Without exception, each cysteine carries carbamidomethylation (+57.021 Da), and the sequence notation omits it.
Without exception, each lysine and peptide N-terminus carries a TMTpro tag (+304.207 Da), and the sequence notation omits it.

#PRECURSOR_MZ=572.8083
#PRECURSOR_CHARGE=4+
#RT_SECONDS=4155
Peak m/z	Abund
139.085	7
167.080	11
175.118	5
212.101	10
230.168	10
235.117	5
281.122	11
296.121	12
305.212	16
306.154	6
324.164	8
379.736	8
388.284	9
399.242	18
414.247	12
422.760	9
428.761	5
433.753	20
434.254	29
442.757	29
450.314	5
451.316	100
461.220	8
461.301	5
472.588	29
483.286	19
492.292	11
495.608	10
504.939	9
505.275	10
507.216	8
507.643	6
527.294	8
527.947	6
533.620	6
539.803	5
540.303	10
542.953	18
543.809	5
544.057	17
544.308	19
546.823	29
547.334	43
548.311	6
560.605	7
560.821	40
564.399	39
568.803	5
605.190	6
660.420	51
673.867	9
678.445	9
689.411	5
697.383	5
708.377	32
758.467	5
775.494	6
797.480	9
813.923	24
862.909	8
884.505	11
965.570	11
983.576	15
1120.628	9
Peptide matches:
  ELLHSVHPES[+79.9663]PNLK, secure
Chemical formula: C87[13C]14H165N22[15N]4O31P | Theoretical neutral mass: 2287.2223 Da | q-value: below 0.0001 | Taxon: Homo sapiens | Observed mass: 2287.204 Da | Residues whose order the peaks leave open: P8-E9
Annotated peaks:
212.101: internal-PN
235.117: internal-HP
305.212: tag ion
306.154: internal-HSV-H2O
324.164: internal-HSV
379.736: y4-NH3 2+
399.242: b4 2+
422.760: y5-H3PO4 2+
433.753: b5-H2O 2+
434.254: b1
442.757: b5 2+
451.316: y1
461.220: internal-HSVH
483.286: b6-H2O 2+
492.292: b6 2+
547.334: b2
548.311: prec-H3PO4 4+
560.821: b7 2+
564.399: y2
605.190: internal-PES[+79.9663]PN
660.420: b3
673.867: b9 2+
678.445: y3
697.383: y10-H3PO4 2+
708.377: b10-H3PO4 2+
758.467: y4-NH3
775.494: y4
797.480: b4
813.923: b12-H3PO4 2+
862.909: b12 2+
884.505: b5
965.570: b6-H2O
983.576: b6
1120.628: b7

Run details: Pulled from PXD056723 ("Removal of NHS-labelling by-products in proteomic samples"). Species in the dataset: Homo sapiens and Bos taurus. Proteins were cut into peptides with trypsin. Fragmentation was carried out by HCD, with Orbitrap Ascend as the instrument.